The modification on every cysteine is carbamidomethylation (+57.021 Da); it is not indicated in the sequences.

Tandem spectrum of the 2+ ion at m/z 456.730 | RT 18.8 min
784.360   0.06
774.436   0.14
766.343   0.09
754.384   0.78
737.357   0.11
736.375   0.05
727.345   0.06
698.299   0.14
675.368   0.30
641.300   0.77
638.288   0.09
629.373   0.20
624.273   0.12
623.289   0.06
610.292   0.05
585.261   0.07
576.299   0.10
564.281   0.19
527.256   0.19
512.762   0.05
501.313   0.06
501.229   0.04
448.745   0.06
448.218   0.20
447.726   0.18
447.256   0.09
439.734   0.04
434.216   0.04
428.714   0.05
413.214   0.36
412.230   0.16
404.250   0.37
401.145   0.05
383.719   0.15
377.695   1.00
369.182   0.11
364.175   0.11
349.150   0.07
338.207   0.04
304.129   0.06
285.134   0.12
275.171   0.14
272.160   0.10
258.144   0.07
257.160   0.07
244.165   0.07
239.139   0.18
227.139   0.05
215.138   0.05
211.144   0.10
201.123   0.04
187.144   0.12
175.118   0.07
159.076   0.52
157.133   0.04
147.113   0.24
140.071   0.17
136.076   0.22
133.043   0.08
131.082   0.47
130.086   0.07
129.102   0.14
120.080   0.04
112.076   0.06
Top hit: SALNDHQK
Confidence: 0.99
Chemical formula: C37H61N13O14; Calculated mass: 911.4461 Da; Explained intensity: 61%
Annotation:
  129.102 y1-H2O
  130.086 y1-NH3
  131.082 a2
  147.113 y1
  159.076 b2
  244.165 a3
  257.160 y2-H2O
  258.144 y2-NH3
  272.160 b3
  275.171 y2
  377.695 y6++
  412.230 y3
  413.214 y7++
  447.726 prec-H2O++
  448.218 prec-NH3++
  501.229 b5
  527.256 y4
  610.292 a6
  623.289 y5-H2O
  624.273 y5-NH3
  638.288 b6
  641.300 y5
  736.375 y6-H2O
  737.357 y6-NH3
  754.384 y6
  766.343 b7

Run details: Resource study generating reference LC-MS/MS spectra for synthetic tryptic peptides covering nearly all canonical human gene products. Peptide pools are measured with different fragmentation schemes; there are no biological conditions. Recorded for this sample: run type: standard. These are HCD spectra. Origin: chemical peptide synthesis.